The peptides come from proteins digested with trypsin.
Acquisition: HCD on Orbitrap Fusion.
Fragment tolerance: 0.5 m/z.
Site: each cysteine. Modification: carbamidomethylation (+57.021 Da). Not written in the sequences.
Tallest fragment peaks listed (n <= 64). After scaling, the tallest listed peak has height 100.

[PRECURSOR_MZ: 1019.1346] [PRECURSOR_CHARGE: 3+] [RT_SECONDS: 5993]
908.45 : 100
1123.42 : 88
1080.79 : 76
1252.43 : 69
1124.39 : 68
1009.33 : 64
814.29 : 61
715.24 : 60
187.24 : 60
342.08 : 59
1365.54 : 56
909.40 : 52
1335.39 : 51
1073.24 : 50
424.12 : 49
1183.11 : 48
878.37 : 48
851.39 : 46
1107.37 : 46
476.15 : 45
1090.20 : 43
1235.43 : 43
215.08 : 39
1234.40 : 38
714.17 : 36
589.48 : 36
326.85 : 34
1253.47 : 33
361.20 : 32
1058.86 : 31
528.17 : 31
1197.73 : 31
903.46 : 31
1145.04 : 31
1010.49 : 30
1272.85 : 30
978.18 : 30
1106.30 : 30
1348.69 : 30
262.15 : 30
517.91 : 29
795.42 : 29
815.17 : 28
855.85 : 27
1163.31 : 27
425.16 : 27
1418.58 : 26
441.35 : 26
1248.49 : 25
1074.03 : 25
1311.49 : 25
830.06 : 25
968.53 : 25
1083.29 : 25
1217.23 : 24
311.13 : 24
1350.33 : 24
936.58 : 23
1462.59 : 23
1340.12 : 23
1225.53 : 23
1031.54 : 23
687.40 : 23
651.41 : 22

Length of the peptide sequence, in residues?
Number of residues: 27.

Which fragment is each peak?
y8 (908.45), y10 (1123.42), y11 or y22++ (1252.43), y10 M+1 (1124.39), y9 (1009.33), b6 (715.24), y12 (1365.54), y8 M+1 (909.40), b3 (424.12), b7 (878.37), y7 (851.39), y4 (476.15), y3 (361.20), y16++ (903.46), y9 M+1 (1010.49), y2 (262.15), b10 (1163.31), b2 (311.13)

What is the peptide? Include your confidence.
M[Oxidation]YLAGYYPTSSPEDVIENTGFDIDVSR - 99%

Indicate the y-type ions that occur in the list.
y2, y3, y4, y7, y8, y9, y10, y12 and y16.